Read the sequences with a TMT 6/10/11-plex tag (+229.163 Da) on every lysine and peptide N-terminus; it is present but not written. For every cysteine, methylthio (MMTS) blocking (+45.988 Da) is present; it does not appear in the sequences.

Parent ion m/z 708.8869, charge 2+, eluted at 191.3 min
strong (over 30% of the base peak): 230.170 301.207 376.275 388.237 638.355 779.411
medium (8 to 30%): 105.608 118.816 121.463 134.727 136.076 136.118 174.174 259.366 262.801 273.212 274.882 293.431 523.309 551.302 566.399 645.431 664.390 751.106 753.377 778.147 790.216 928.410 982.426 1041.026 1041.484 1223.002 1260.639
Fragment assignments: 376.28 is y1+ | 638.36 is y3+ | 753.38 is y4+ | 301.21 is b1+ | 388.24 is b2+ | 551.30 is b3+ | 664.39 is b4+ | 779.41 is b5+ | 928.41 is b6+ | 1041.48 is b7+ | 273.21 is a1+ | 523.31 is a3+ | 136.08 is imm(Y) | 230.17 is tag ion
Proposed peptide: ASYLDCIK
Probability correct: 0.99
Molecular formula: C57[13C]8H107N11[15N]2O17S2; Monoisotopic mass: 1415.7558 Da; Precursor error: +2.4 ppm; Explained intensity: 67%; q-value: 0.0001; Observed mass: 1415.759 Da; Order taken from the database: none

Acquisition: The sample analysed here came from Oryctolagus cuniculus. LV myocardium lysed in SDC/urea, TCEP/MMTS, acetone precipitation, Lys-C/trypsin digestion, TMT 10-plex labelling and pooling, high-pH reversed-phase fractionation, microflow (HALO C18, 1 mm) or nanoflow LC on Q Exactive Plus, positive mode MS2. Protein digestion was performed with trypsin. The technique used to fragment the peptides was HCD.